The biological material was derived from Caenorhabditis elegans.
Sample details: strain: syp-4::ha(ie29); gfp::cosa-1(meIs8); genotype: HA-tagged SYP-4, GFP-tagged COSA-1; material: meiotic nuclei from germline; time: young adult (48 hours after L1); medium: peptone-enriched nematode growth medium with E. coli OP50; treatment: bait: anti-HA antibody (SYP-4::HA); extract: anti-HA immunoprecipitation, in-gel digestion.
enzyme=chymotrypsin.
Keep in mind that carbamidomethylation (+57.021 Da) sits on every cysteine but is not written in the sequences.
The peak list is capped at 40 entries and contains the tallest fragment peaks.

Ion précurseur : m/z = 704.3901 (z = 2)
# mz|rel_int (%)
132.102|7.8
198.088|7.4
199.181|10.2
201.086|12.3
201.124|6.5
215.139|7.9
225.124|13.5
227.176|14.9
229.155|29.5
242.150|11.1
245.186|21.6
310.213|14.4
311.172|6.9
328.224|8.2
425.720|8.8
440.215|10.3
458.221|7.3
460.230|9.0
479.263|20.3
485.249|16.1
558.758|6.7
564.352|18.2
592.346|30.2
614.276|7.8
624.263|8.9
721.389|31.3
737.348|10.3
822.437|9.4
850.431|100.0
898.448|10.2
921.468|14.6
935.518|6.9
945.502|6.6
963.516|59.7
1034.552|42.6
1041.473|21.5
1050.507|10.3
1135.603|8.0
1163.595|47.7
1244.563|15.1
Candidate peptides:
#1 ILDHLEEIAEIL (99%)
Chemical formula: C64H106N14O21
Mass error: -0.0 ppm
Share of listed intensity explained: 64%
Bonds covered: 9 of 11
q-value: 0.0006
Protein: Threonylcarbamoyladenosine tRNA methylthiotransferase (Y92H12BL.1, Q8MXQ7)
Position in protein: 159-170
Taxon: Caenorhabditis elegans
Matched peaks:
b7: 850.431
b8: 963.516
b10: 1163.595
b9: 1034.552
b6: 721.389
b5: 592.346
y2: 245.186
b4: 479.263
a5: 564.352
b2: 227.176
int. AE: 201.086
a2: 199.181
a7: 822.437
b7²⁺: 425.720
a10: 1135.603
y1: 132.102
a8: 935.518
b8-H2O: 945.502